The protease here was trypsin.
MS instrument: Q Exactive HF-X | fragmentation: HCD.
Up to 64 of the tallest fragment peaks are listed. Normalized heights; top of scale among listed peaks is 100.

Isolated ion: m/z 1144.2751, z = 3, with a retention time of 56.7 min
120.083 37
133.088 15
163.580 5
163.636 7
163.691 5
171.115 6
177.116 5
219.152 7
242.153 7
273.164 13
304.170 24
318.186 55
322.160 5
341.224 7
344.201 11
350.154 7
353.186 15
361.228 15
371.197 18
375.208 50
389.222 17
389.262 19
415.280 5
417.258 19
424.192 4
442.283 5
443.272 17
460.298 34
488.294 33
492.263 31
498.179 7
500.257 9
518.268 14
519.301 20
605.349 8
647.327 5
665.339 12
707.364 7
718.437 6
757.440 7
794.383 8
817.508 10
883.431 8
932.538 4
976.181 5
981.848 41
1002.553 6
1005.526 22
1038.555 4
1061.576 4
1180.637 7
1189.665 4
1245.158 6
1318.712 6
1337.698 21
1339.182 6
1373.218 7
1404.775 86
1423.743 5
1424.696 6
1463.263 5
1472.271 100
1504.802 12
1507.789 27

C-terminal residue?
R (arginine).

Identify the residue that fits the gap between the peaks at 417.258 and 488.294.
That is a gap of 71.036, so it matches alanine (A) (residue mass 71.037).

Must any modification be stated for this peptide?
No reportable modification.

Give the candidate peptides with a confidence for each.
1) LGFVAPTAGQEASQLASHYAIEKEDVLLPGYR | confident

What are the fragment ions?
{"y4": 492.26, "y5": 605.35, "y6": 718.44, "y7": 817.51, "y8": 932.54, "y9": 1061.58, "y10": 1189.67, "y11": 1318.71, "y21++": 1180.64, "y22++": 1245.16, "y24++": 1337.70, "y25++": 1373.22, "y26++": 1423.74, "y27++": 1472.27, "y28++": 1507.79, "y29+++": 1038.56, "b2": 171.12, "b3": 318.19, "b4": 417.26, "b5": 488.29, "b8": 757.44, "y27-H2O++": 1463.26, "a4": 389.26, "a5": 460.30, "internal GFV": 304.17, "internal GFVA": 375.21, "imm(F)": 120.08}